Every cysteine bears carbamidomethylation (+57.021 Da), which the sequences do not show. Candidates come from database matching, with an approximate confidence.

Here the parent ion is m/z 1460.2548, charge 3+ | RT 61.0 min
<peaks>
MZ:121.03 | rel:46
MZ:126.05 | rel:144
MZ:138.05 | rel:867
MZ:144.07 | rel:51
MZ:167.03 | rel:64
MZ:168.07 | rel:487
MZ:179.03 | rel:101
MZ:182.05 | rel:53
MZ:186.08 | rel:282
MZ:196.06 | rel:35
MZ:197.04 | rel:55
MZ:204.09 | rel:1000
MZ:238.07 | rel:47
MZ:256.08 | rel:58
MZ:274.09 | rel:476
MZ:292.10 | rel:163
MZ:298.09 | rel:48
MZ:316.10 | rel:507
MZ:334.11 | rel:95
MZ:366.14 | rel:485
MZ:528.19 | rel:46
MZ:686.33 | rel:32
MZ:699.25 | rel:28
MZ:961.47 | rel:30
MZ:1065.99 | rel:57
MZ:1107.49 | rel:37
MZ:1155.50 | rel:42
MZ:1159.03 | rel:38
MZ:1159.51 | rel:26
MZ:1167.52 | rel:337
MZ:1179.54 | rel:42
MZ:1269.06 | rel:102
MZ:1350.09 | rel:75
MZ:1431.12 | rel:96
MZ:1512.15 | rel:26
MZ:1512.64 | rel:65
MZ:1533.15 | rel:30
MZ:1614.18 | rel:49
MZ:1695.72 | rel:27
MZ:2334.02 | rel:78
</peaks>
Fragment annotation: no ion series assigned
Putative peptide: unassigned

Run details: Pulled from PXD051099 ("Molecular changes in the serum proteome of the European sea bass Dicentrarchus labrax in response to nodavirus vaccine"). Organism: Dicentrarchus labrax. Sample details: material: blood serum. Peptides were generated by digestion with trypsin. Instrument for these spectra: Orbitrap Exploris 480.